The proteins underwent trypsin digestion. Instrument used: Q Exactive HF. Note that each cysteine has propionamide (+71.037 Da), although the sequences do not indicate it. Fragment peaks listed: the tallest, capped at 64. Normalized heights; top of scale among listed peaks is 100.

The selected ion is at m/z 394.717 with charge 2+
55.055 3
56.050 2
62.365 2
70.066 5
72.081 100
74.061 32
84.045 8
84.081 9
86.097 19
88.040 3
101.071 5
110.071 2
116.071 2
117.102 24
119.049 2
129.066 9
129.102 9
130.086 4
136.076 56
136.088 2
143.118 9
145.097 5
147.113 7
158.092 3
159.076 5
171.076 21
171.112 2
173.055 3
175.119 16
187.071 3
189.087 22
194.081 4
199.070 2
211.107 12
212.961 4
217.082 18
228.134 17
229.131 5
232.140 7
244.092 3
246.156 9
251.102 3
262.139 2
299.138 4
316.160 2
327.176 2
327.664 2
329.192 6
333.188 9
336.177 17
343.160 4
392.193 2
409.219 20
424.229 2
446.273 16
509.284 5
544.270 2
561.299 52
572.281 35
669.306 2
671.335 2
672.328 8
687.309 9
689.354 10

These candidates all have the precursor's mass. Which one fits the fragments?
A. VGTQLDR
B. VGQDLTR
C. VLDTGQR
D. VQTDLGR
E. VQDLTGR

VQDLTGR, choice E. Matched b and y ions stand at 2 for A, 2 for B, 2 for C, 5 for D and 8 for E.

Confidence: 99%
Marked peaks: V immonium = 72.08, y5+ = 561.30, T immonium = 74.06, L/I immonium = 86.10, y6-H2O++ = 336.18, b2+ = 228.13, y1+ = 175.12, y4+ = 446.27, b2-NH3+ = 211.11, y6+ = 689.35, y3+ = 333.19, y6-NH3+ = 672.33, Q-NH3 immonium = 84.05, y2+ = 232.14, Q immonium = 101.07, int(TG) = 159.08, b3+ = 343.16, int(QD) = 244.09, D immonium = 88.04, y1-NH3+ = 158.09, y5-NH3+ = 544.27, y3-NH3+ = 316.16